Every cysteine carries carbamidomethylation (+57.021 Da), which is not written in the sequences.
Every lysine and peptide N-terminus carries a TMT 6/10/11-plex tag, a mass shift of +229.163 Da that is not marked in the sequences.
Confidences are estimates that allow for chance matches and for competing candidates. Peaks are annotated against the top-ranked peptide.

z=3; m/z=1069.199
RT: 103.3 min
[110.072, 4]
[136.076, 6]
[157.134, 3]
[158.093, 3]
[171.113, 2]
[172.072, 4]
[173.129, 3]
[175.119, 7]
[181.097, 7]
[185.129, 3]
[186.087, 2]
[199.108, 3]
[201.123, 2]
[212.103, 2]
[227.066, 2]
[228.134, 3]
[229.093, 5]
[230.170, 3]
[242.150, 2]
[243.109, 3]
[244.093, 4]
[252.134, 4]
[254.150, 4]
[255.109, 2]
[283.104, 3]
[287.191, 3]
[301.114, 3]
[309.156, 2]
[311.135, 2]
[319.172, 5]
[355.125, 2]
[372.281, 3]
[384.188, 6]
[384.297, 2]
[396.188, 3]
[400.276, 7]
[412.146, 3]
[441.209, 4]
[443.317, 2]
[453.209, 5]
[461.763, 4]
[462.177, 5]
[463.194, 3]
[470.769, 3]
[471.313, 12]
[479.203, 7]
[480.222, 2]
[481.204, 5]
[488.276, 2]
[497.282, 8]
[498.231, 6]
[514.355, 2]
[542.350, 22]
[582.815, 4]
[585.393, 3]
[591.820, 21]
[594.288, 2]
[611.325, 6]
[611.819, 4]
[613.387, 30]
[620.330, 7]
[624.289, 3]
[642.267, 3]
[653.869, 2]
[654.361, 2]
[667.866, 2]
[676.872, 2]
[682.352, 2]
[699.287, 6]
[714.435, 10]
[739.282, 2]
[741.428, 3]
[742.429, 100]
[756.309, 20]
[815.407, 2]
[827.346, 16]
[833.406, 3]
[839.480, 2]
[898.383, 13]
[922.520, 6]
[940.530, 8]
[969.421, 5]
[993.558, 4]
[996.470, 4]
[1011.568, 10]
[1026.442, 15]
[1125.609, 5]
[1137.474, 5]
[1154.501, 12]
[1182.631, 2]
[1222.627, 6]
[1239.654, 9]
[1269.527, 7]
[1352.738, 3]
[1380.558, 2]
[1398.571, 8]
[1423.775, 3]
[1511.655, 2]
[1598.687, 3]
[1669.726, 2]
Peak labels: imm. Y (136.076); int LA-CO (157.134); y1-NH3 (158.093); int GL (171.113); int NG (172.072); int SI-CO (173.129); y1 (175.119); int PT-H2O (181.097); int LA (185.129); int AN (186.087); int PT (199.108); int SI (201.123); int GGL (228.134); int NGG (229.093); whole tag (230.170); int GLA (242.150); int ANG (243.109); int DQ (244.093); b1 (287.191); int DQG (301.114); y3 (319.172); a2 (372.281); int PTAN (384.188); b2 (400.276); int PTANG (441.209); a3 (443.317); y4-NH3 (462.177); b3 (471.313); y4 (479.203); int PTANGG (498.231); a4 (514.355); b4 (542.350); a5 (585.393); b5 (613.387); y5 (642.267); y6 (699.287); a6 (714.435); y7-NH3 (739.282); b6 (742.429); y7 (756.309); y8 (827.346); b7 (839.480); y9 (898.383); b8-H2O (922.520); b8 (940.530); y10 (969.421); b9-H2O (993.558); b9 (1011.568); y11 (1026.442); b10 (1125.609); y12-NH3 (1137.474); y12 (1154.501); b11 (1182.631); b12-NH3 (1222.627); b12 (1239.654); y13 (1269.527); b13 (1352.738); y14-H2O (1380.558); y14 (1398.571); b14 (1423.775); y15 (1511.655); y16 (1598.687); y17 (1669.726)
Assignment: GLAAAEPTANGGLALASIEDQGAAAGGYCGSR, 99%
Modified residues: only the fixed ones
Chemical formula: C131[13C]4H218N39[15N]O48S
Matched intensity: 78%
Bond coverage: 30 of 31
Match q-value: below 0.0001
Species: Homo sapiens
Order taken from the database: G30-S31

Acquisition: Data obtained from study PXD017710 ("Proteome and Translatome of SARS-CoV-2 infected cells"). Material from Homo sapiens was analysed. Conditions of this sample: run type: fraction series; material: cells; fraction: 3. Proteins were subjected to digestion with trypsin. MS instrument: Q Exactive HF | fragmentation: HCD.